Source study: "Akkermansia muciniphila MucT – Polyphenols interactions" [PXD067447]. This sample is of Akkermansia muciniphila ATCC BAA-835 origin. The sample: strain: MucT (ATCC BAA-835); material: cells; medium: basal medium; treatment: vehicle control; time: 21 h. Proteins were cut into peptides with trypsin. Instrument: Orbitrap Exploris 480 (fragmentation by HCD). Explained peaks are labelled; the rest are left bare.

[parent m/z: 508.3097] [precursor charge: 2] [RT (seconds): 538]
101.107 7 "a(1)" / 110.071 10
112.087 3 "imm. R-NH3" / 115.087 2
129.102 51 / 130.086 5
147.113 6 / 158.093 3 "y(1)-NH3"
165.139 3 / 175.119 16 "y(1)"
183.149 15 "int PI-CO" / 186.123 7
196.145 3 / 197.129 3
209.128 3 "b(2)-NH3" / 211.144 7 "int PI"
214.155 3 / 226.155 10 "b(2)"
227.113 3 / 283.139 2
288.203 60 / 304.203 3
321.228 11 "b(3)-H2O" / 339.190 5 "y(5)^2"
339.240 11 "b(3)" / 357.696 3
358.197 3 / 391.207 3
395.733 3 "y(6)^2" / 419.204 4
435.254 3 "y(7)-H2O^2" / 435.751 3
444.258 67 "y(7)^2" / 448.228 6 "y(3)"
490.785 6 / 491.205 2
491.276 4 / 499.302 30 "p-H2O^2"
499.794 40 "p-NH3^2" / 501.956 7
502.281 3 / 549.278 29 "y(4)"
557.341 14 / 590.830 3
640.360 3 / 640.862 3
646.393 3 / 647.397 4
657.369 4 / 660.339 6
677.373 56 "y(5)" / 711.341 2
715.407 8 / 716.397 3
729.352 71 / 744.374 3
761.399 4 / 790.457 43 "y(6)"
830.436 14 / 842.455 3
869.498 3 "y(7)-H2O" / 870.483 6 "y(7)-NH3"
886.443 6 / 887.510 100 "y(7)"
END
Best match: KPIKTWSR (firm)
Mods: none
Chemical formula: C47H78N14O11
Calculated mass: 1014.5974 Da
Bonds covered: 6 of 7
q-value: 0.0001
Source protein: Small ribosomal subunit protein uS19 (rpsS, B2UMT6)
Position in protein: 29-36
Organism: Akkermansia muciniphila
Observed mass: 1014.605 Da